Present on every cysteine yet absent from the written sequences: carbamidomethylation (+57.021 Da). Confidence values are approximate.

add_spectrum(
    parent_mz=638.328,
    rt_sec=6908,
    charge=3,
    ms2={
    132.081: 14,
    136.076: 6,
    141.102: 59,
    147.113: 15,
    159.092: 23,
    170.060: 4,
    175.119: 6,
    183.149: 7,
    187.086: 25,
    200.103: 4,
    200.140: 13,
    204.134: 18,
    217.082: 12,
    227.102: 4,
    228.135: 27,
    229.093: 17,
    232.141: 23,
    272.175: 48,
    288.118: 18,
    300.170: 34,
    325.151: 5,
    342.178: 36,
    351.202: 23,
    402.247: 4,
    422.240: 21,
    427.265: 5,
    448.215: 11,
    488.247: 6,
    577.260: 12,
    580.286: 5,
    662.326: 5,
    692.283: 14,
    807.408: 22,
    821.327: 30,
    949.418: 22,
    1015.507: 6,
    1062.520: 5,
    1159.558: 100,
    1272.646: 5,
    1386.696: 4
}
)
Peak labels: 175.12 y1, 232.14 y2, 448.22 y4, 577.26 y5, 692.28 y6, 821.33 y7, 949.42 y8, 1062.52 y9, 1159.56 y10, 580.29 y10++, 1272.65 y11, 1386.70 y12, 807.41 y14++, 300.17 b2, 272.18 a2, 200.14 int(LN-CO), 217.08 int(ES), 228.14 int(LN), 229.09 int(NN), 342.18 int(LNN), 159.09 W immonium
Matches: {"LWLNNLPIKEDESEGR": "confident"}
Chemical formula: C84H133N23O28 | Bonds covered: 12 of 15 | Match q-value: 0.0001 | Species: Plasmodium berghei | Measured neutral mass: 1911.962 Da | Order taken from the database: L1-W2, L3-N4, S13-E14

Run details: Digested with trypsin. These spectra were measured on Q Exactive Plus.